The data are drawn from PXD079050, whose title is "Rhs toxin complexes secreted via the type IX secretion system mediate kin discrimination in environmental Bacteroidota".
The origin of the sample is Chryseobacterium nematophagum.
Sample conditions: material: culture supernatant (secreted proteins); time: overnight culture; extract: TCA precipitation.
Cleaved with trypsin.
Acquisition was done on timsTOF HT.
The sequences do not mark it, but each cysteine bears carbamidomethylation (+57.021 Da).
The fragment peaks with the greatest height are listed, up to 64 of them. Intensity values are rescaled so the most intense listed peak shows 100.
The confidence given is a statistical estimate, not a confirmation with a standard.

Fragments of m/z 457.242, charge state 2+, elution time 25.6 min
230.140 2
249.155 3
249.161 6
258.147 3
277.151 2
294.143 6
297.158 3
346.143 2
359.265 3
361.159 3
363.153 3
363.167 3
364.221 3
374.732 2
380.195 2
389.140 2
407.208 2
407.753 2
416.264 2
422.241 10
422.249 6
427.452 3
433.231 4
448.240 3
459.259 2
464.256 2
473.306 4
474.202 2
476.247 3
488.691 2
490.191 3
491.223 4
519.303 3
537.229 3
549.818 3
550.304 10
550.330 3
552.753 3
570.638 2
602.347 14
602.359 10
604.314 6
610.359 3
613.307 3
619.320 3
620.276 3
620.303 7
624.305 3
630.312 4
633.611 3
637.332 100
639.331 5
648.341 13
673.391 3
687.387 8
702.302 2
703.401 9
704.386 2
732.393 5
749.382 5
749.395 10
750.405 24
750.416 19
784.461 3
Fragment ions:
422.241 → y3+
550.304 → y4+
637.332 → y5+
750.416 → y6+
258.147 → y2-NH3+
619.320 → y5-H2O+
620.303 → y5-NH3+
249.161 → a2+
448.240 → precursor-H2O++
363.167 → int SQF
491.223 → int SQFQ
Best match: YLSQFQK (secure)
Modifications: none
Bonds covered: 4 of 6
Neutral mass: 912.469 Da